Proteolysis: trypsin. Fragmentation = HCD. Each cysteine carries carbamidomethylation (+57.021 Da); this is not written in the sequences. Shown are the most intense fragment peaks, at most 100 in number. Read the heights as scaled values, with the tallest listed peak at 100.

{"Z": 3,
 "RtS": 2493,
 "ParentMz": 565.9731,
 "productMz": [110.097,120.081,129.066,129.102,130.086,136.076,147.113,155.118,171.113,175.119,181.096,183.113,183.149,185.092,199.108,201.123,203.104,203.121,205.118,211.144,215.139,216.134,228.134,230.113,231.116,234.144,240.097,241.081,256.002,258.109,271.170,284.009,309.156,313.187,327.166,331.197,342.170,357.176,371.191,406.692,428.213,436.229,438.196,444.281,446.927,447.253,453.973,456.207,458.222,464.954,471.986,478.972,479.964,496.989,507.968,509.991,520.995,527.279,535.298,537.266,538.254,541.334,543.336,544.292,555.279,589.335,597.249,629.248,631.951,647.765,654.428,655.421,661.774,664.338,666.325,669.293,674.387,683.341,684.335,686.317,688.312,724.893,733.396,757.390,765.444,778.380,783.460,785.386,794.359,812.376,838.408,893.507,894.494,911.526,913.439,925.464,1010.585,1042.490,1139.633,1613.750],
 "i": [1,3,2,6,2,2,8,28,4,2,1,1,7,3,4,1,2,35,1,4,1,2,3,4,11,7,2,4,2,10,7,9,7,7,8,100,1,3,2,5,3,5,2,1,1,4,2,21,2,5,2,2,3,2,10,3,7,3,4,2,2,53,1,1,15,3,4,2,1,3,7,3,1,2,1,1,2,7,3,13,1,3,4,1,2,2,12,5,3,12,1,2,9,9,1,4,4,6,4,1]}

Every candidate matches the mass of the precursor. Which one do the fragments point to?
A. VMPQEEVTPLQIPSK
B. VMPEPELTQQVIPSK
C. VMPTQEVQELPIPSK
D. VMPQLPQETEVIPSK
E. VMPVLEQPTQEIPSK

The answer is C. Matched b and y ion counts: 6 for A, 6 for B, 16 for C, 6 for D and 6 for E.

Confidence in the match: 0.99
Annotated peaks:
y_1-H2O: 129.102
y_1-NH3: 130.086
y_1: 147.113
internal PT-CO: 171.113
internal PT-H2O: 181.096
internal LP-CO: 183.149
internal PS: 185.092
internal PT: 199.108
a_2: 203.121
internal LP: 211.144
y_2-H2O: 216.134
internal VQ: 228.134
internal TQ: 230.113
b_2: 231.116
y_2: 234.144
internal QE-H2O: 240.097
internal QE: 258.109
y_5(2+): 271.170
internal PTQ-H2O: 309.156
y_3-H2O: 313.187
internal PTQ: 327.166
y_3: 331.197
internal QEV: 357.176
internal QEL: 371.191
y_4: 444.281
y_8-H2O(2+): 447.253
internal PTQE: 456.207
internal TQEV: 458.222
y_5: 541.334
internal PTQEV: 555.279
b_6-NH3: 669.293
b_6: 686.317
y_13-NH3(2+): 724.893
y_13(2+): 733.396
a_7: 757.390
y_7-H2O: 765.444
y_7: 783.460
b_7: 785.386
y_8-H2O: 893.507
y_8-NH3: 894.494
y_8: 911.526
b_8: 913.439
y_9: 1010.585
b_9: 1042.490
y_10: 1139.633